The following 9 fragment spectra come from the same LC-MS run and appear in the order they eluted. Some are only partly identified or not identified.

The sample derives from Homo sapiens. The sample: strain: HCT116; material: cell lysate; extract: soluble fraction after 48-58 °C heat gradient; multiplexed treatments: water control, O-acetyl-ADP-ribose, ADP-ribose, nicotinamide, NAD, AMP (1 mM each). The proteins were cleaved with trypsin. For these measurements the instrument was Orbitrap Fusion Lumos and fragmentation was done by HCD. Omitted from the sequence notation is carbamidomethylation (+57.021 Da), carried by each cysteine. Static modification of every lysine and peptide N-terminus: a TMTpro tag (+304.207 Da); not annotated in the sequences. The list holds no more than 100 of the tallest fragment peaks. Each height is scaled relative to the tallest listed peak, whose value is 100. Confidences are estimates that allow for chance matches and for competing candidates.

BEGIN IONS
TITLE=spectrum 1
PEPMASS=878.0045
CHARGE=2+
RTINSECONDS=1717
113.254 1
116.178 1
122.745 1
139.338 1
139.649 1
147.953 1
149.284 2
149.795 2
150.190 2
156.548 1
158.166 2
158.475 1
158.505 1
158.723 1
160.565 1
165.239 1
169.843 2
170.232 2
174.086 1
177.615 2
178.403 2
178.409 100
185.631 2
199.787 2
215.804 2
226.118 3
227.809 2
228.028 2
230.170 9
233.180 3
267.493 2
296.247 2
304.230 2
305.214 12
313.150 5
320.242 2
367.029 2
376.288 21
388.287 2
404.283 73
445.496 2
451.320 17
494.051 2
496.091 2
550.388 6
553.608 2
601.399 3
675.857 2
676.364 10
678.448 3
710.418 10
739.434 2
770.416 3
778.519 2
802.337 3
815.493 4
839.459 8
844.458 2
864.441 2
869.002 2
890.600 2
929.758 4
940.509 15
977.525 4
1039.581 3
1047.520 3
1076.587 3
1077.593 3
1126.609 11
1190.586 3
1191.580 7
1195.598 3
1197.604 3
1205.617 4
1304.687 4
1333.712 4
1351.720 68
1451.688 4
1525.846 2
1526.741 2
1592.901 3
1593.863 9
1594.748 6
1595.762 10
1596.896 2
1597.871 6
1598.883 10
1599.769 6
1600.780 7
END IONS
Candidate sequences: {"VPQSVTECVK": 0.99}
PTMs: only the fixed ones
Theoretical neutral mass: 1753.9894 Da
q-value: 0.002
Marked peaks:
y1 451.320
y2 550.388
y3 710.418
y4 839.459
y5 940.509
y6 1039.581
y7 1126.609
y9 1351.720
y9++ 676.364
b1 404.283
b5 815.493
b8 1205.617
b9 1304.687
y9-H2O 1333.712
a1 376.288
a3 601.399
precursor-H2O++ 869.002
PQ internal 226.118
PQS internal 313.150
cleaved tag 305.214

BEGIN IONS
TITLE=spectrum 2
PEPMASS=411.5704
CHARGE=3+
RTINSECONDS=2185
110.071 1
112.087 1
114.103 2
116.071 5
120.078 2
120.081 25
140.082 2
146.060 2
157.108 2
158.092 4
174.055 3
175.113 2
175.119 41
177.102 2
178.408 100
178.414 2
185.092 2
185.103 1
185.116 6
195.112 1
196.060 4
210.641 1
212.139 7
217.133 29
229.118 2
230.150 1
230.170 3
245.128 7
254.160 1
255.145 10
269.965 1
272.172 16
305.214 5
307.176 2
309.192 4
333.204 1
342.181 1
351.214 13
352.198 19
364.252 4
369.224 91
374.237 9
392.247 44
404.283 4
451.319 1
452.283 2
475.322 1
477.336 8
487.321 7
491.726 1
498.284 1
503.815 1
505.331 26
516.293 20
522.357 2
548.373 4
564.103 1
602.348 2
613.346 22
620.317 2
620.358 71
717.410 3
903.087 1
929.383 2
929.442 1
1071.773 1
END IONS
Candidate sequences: {"SLDPFPPR": 0.99}
PTMs: only the fixed ones
Theoretical neutral mass: 1231.6886 Da
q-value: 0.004
Marked peaks:
y1 175.119
y2 272.172
y3 369.224
y3++ 185.116
y4 516.293
y5 613.346
y5++ 307.176
b1 392.247
b2 505.331
b3 620.358
b4 717.410
y1-H2O 157.108
y1-NH3 158.092
y2-H2O 254.160
y2-NH3 255.145
y3-H2O 351.214
y3-NH3 352.198
y4-H2O 498.284
b2-H2O 487.321
b3-H2O 602.348
a1 364.252
a2 477.336
PP internal 195.112
PF-CO internal 217.133
LD internal 229.118
PF internal 245.128
PFP internal 342.181
immonium R-NH3 112.087
immonium F 120.081
cleaved tag 305.214

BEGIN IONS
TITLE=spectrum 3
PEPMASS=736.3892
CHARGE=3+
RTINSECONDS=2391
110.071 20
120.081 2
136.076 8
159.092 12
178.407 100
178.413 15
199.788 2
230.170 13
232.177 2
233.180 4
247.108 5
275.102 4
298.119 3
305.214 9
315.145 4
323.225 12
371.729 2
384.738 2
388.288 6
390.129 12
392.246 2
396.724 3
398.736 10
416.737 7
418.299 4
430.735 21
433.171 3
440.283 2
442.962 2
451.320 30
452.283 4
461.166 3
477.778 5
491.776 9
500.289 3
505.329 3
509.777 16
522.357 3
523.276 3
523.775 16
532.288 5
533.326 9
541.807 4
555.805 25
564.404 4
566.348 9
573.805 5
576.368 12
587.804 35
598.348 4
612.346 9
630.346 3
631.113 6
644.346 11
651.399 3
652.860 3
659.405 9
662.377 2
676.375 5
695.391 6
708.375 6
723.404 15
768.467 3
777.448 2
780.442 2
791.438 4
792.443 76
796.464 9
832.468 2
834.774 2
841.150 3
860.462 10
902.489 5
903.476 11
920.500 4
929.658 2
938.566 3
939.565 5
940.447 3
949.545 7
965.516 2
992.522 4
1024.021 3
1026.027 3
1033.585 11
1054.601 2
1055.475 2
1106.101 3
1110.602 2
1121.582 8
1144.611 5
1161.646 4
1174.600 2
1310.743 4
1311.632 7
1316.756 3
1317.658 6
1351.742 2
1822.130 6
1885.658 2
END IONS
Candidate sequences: {"SLAM(ox)HWQLQPEDK": 0.90}
PTMs: oxidation on M4
Theoretical neutral mass: 2206.1702 Da
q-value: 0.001
Marked peaks:
y1 451.320
y2 566.348
y3 695.391
y4 792.443
y4++ 396.724
y5 920.500
y6 1033.585
y7 1161.646
b1 392.246
b2 505.329
b3 576.368
b4 723.404
b5 860.462
b5++ 430.735
b6++ 523.775
b7 1174.600
b7++ 587.804
b8++ 644.346
b9++ 708.375
y5-H2O 902.489
y5-NH3 903.476
y7-NH3 1144.611
b4-CH4SO 659.405
b5-CH4SO 796.464
b7-CH4SO 1110.602
b9-CH4SO 1351.742
a5 832.468
WQ internal 315.145
immonium H 110.071
immonium W 159.092
cleaved tag 305.214

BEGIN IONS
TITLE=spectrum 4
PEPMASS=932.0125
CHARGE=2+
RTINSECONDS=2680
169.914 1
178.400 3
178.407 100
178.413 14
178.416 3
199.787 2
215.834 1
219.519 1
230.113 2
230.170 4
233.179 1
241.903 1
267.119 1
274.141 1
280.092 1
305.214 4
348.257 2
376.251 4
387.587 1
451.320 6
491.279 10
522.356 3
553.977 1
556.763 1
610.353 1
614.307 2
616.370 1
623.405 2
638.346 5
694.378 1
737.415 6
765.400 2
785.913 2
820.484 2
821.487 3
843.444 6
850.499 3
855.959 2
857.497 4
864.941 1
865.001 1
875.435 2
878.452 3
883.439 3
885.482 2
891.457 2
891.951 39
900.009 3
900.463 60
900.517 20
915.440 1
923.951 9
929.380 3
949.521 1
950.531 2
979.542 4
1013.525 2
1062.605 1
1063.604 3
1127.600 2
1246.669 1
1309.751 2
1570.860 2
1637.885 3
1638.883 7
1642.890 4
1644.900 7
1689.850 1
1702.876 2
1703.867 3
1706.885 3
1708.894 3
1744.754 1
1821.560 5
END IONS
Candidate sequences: {"ADFVLEM(ox)NTAK": 0.90}
PTMs: oxidation on M7
Theoretical neutral mass: 1862.0105 Da
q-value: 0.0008
Marked peaks:
y1 451.320
y2 522.356
y3 623.405
y6 1013.525
b1 376.251
b2 491.279
b3 638.346
b4 737.415
b5 850.499
b6 979.542
y5-CH4SO 820.484
y6-CH4SO 949.521
y7-CH4SO 1062.605
a1 348.257
a3 610.353
precursor-CH4SO++ 900.009
cleaved tag 305.214

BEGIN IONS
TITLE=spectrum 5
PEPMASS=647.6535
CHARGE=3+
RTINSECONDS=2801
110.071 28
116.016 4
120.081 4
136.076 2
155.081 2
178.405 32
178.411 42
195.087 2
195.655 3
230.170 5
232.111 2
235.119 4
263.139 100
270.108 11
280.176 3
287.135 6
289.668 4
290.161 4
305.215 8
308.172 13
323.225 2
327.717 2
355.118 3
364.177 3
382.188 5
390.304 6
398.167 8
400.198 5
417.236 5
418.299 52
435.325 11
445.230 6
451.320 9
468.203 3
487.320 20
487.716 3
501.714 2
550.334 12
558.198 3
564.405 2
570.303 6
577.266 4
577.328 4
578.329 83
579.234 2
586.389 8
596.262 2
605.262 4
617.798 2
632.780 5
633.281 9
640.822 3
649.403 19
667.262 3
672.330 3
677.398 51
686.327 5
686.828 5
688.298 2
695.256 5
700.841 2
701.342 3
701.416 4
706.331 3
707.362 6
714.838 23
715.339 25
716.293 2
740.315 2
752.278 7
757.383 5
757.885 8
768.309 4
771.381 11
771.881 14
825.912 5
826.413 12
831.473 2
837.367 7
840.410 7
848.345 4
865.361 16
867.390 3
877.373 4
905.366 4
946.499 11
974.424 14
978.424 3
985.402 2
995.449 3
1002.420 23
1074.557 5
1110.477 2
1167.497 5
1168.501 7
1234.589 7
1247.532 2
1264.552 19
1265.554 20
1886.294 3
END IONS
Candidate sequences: {"LCVPGDQCHGLHPF": 0.99}
PTMs: only the fixed ones
Theoretical neutral mass: 1939.9358 Da
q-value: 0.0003
Marked peaks:
y2 263.139
y3 400.198
y5 570.303
y6 707.362
y7 867.390
y8 995.449
y9 1110.477
y10 1167.497
y11 1264.552
y11++ 632.780
b1 418.299
b2 578.329
b3 677.398
b5 831.473
b6 946.499
b7 1074.557
b8 1234.589
b9++ 686.327
b10++ 714.838
b11++ 771.381
y3-H2O 382.188
y8-NH3 978.424
y11-NH3 1247.532
b10-NH3++ 706.331
a1 390.304
a2 550.334
a3 649.403
PG internal 155.081
HG internal 195.087
HP internal 235.119
PGD internal 270.108
HGL internal 308.172
CHG internal 355.118
PGDQ internal 398.167
HGLH internal 445.230
CHGL internal 468.203
PGDQC internal 558.198
PGDQCH internal 695.256
immonium H 110.071
immonium F 120.081
cleaved tag 305.215
b9++ 13C 686.828
b10++ 13C 715.339
b11++ 13C 771.881
y10 13C 1168.501
y11 13C 1265.554

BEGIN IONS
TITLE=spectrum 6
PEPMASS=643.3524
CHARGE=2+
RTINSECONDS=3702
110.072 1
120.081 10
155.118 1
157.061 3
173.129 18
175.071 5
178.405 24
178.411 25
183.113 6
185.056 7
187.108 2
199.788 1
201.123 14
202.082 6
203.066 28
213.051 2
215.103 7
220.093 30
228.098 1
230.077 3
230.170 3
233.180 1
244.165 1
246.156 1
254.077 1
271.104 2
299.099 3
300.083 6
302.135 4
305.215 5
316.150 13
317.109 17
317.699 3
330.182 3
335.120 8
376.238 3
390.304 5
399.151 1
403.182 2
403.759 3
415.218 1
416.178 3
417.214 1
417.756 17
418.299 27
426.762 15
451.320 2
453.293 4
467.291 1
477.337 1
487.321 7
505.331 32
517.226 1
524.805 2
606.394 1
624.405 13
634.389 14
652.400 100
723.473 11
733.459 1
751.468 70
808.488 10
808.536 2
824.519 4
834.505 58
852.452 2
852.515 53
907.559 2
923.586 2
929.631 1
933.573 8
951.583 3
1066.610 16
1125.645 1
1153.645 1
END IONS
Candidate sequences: {"LSFVTVDSN": 0.99}
PTMs: only the fixed ones
Theoretical neutral mass: 1284.6886 Da
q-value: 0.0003
Marked peaks:
y2 220.093
y3 335.120
b1 418.299
b2 505.331
b3 652.400
b4 751.468
b5 852.515
b6 951.583
b7 1066.610
b8 1153.645
y2-H2O 202.082
y2-NH3 203.066
y3-H2O 317.109
y4-H2O 416.178
y5-H2O 517.226
b2-H2O 487.321
b3-H2O 634.389
b4-H2O 733.459
b5-H2O 834.505
b6-H2O 933.573
a1 390.304
a2 477.337
a3 624.405
a4 723.473
a5 824.519
a6 923.586
a8 1125.645
VT-CO internal 173.129
VT-H2O internal 183.113
VD-CO internal 187.108
VT internal 201.123
VD internal 215.103
VDS internal 302.135
TVD internal 316.150
TVDS internal 403.182
VTVD internal 415.218
immonium F 120.081
cleaved tag 305.215

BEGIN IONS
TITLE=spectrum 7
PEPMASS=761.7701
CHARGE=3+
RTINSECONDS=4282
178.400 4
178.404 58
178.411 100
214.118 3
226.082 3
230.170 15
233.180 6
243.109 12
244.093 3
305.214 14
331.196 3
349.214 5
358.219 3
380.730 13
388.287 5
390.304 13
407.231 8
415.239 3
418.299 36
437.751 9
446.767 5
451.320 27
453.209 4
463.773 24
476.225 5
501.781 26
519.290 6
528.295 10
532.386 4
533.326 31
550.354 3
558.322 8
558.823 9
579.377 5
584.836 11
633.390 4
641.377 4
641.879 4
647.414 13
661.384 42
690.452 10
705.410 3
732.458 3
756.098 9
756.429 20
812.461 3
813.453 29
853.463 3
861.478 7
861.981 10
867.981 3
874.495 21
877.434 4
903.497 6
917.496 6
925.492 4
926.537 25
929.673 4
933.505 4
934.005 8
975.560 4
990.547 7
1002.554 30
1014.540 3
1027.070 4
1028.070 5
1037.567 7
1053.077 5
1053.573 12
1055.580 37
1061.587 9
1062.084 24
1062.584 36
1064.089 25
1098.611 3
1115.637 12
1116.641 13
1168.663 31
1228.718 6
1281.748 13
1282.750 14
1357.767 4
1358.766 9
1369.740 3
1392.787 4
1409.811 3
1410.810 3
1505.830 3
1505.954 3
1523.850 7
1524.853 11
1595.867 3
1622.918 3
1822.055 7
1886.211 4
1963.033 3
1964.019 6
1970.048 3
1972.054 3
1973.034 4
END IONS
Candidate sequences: {"IDQVNQLLELD(-h2o)HQK": 0.90}
PTMs: dehydration on D11
Theoretical neutral mass: 2282.2880 Da
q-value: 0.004
Marked peaks:
y1 451.320
y2 579.377
y4 813.453
y4++ 407.231
y5 926.537
y5++ 463.773
y6 1055.580
y6++ 528.295
y7 1168.663
y7++ 584.836
y8 1281.748
y8++ 641.377
y9 1409.811
y9++ 705.410
y10 1523.850
y11 1622.918
y13++ 933.505
b1 418.299
b2 533.326
b3 661.384
b5 874.495
b6 1002.554
b7 1115.637
b8 1228.718
b9 1357.767
y6-H2O 1037.567
y6-H2O++ 519.290
y9-NH3 1392.787
y10-H2O 1505.830
b7-NH3 1098.611
a1 390.304
a3 633.390
precursor-NH3+++ 756.098
VN internal 214.118
NQ internal 243.109
DQ internal 244.093
LD(-h2o)HQ internal 476.225
cleaved tag 305.214
y8++ 13C 641.879
precursor-NH3+++ 13C 756.429
b7 13C 1116.641
y8 13C 1282.750
y9 13C 1410.810
y10 13C 1524.853

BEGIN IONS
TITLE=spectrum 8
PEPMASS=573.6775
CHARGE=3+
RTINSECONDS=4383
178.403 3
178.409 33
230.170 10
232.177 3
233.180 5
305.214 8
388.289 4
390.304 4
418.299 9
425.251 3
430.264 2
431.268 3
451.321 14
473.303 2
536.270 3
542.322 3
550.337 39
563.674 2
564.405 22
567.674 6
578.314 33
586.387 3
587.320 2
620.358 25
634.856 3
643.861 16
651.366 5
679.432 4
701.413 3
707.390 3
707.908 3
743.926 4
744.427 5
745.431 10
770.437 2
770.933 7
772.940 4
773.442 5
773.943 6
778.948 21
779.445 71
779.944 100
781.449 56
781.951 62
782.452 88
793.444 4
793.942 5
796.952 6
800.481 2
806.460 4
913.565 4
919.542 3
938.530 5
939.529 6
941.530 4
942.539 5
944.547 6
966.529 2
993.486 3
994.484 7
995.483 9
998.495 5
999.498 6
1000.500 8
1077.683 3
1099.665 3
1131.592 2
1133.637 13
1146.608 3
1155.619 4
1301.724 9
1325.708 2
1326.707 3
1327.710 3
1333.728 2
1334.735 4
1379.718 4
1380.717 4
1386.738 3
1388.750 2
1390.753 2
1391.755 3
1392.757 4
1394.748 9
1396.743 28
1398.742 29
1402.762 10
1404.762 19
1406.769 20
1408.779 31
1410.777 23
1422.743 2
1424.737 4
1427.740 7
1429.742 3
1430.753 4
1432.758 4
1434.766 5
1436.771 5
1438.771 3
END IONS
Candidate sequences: {"ISDSVLVDIK, carrying a sodium ion in place of a proton (+21.982 Da) at an undetermined site": 0.40}
Marked peaks:
y1 451.321
y2 564.405
y3 701.413
y4 800.481
y5 913.565
y7 1099.665
y7++ 550.337
y9 1301.724
y9++ 651.366
b1 418.299
b3 620.358
b4 707.390
b5 806.460
b6 919.542
b8 1155.619
a1 390.304
precursor-H2O+++ 567.674
cleaved tag 305.214

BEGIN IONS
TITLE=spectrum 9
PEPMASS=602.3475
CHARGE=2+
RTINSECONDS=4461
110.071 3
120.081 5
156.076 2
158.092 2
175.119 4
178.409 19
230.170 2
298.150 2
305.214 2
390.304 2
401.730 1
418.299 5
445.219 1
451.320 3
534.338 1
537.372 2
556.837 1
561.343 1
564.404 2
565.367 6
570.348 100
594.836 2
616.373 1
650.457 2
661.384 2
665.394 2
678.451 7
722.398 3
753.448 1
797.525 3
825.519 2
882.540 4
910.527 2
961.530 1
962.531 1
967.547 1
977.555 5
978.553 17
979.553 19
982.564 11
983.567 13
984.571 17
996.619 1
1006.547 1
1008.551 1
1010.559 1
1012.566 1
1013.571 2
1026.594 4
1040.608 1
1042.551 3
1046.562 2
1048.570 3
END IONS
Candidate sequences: {"LFIFGM(ox)R": 0.85}
PTMs: oxidation on M6
Theoretical neutral mass: 1202.6806 Da
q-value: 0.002
Marked peaks:
y1 175.119
b1 418.299
b2 565.367
b3 678.451
b4 825.519
b5 882.540
y1-NH3 158.092
y6-CH4SO 722.398
a1 390.304
a2 537.372
a3 650.457
a4 797.525
precursor-CH4SO++ 570.348
immonium F 120.081
cleaved tag 305.214